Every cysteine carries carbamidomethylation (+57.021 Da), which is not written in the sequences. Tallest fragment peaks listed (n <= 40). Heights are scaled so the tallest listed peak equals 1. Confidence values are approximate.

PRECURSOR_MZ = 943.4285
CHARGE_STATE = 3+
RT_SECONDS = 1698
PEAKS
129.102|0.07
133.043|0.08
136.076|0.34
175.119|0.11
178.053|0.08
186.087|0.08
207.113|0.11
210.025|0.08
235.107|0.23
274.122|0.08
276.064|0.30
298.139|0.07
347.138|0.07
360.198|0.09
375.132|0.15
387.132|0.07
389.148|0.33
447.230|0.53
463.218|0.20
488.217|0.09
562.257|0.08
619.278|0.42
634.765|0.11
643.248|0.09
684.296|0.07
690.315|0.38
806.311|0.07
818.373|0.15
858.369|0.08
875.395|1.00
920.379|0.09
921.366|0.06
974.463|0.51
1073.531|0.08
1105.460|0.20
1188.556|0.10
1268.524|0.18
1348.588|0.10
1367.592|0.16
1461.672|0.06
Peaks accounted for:
m/z 175.119: y1
m/z 360.198: y3
m/z 447.230: y4
m/z 562.257: y5
m/z 619.278: y6
m/z 690.315: y7
m/z 818.373: y8
m/z 875.395: y9
m/z 974.463: y10
m/z 1073.531: y11
m/z 1188.556: y12
m/z 1348.588: y13
m/z 1461.672: y14
m/z 235.107: b2
m/z 463.218: b4
m/z 920.379: b8
m/z 1105.460: b10
m/z 1268.524: b11
m/z 1367.592: b12
m/z 858.369: y9-NH3
m/z 207.113: a2
m/z 186.087: internal GQ
m/z 274.122: internal LC
m/z 276.064: internal CD
m/z 375.132: internal CDV
m/z 387.132: internal PEC
m/z 389.148: internal LCD
m/z 488.217: internal VLCD
m/z 643.248: internal PECAGQ
m/z 133.043: Imm-C(cam)
m/z 136.076: Imm-Y
Match: YALDPECAGQYVLCDVVGQAGDSGQR, 99%
Theoretical neutral mass: 2827.2541 Da; Matched intensity: 91%; Protein match: Ras-associating and dilute domain-containing protein (Radil, Q69Z89); Protein positions: 129-154; Species: Mus musculus; Residues whose order the peaks leave open: Y1-A2, L3-D4, P5-A8, G9-Q10, G24-Q25

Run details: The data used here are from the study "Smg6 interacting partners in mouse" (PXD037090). The analysed material came from Mus musculus. The sample: material: testis lysate; treatment: immunoprecipitation with anti-SMG7. Peptides were produced with trypsin as the protease. These are HCD spectra acquired on LTQ Orbitrap Elite.